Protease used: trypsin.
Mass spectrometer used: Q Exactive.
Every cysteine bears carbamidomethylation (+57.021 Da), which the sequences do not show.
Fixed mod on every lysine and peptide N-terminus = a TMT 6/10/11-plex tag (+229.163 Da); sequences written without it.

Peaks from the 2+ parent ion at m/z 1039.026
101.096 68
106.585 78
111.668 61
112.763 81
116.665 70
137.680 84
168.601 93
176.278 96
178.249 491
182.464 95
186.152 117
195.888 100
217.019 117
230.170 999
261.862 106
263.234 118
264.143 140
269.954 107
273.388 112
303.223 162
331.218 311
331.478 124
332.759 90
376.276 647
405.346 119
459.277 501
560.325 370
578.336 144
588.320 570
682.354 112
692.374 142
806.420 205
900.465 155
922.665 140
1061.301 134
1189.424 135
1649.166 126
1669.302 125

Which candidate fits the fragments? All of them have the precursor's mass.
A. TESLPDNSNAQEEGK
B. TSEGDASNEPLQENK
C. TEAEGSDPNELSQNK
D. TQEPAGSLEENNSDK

(D)

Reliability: confident, 99%
Annotation:
376.276  y1
578.336  y3
692.374  y4
806.420  y5
331.218  b1
459.277  b2
588.320  b3
900.465  b7
303.223  a1
560.325  a3
230.170  cleaved tag